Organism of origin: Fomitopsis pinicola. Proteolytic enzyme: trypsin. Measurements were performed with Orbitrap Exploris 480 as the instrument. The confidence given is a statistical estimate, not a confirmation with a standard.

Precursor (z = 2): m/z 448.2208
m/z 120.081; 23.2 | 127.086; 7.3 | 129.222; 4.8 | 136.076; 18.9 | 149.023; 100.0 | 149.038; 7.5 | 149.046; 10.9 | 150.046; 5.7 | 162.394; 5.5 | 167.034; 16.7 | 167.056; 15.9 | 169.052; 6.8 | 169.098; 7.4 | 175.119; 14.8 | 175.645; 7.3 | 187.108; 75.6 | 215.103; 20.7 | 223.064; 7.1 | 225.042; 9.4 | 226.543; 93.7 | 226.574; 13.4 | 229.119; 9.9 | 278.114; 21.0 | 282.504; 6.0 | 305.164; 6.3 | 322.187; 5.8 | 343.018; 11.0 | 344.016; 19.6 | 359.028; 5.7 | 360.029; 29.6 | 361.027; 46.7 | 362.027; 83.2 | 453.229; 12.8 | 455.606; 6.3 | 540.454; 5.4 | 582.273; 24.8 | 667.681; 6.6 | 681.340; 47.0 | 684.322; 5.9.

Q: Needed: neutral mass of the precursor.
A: Take the m/z, subtract 1.00728, multiply what remains by 2, and you get 894.427 Da.

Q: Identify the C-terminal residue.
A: R (arginine).

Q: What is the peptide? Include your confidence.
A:
#1 DVVEMFR, probability 99%

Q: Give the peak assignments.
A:
mz,ion
120.08,imm F
175.12,y1
187.11,a2
215.10,b2
305.16,y2-NH3
322.19,y2
453.23,y3
582.27,y4
681.34,y5

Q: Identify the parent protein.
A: Phosphotransferase (FOMPIDRAFT_1023050, S8EAM8, Fomitopsis schrenkii), residues 205 to 211.